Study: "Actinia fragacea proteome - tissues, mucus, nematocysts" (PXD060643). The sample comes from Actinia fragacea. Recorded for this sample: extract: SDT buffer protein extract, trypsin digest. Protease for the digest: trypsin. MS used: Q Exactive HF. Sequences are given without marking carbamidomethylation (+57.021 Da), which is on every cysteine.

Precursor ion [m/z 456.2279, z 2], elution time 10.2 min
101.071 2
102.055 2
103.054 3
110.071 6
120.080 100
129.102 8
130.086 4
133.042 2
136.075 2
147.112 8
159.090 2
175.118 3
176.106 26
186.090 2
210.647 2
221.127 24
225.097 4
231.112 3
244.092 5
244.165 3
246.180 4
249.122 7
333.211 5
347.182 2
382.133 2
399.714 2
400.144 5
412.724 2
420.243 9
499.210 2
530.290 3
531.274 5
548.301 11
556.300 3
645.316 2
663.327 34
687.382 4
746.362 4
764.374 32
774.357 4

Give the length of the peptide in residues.
8 residues.

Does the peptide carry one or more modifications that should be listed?
None to report.

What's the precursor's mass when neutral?
Multiplying (m/z − 1.00728) by 2 gives a neutral mass of 910.441 Da.

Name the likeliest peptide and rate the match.
FTDQSSVK
Confidence: 99%

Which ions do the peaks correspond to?
ion	m/z
imm. F	120.080
y6	663.327
y7	764.374
a2	221.127
y5	548.301
y4	420.243
y1-18	129.102
y1	147.112
b2	249.122
y3	333.211
y5-17	531.274
int(DQ)	244.092
y1-17	130.086
y2	246.180
y7-18	746.362
y5-18	530.290
b2-18	231.112
imm. Q	101.071
y6-18	645.316

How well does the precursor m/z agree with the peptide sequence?
Theoretical m/z = 456.2271, thus error = +1.8 ppm.

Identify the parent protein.
Collagen alpha-1(XII) chain-like isoform X1 (LOC116294037, A0A6P8HM18, Actinia tenebrosa), residues 749 to 756.

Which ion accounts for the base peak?
That peak, m/z 120.080, is imm. F: the immonium ion of phenylalanine.

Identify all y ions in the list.
y1, y2, y3, y4, y5, y6 and y7.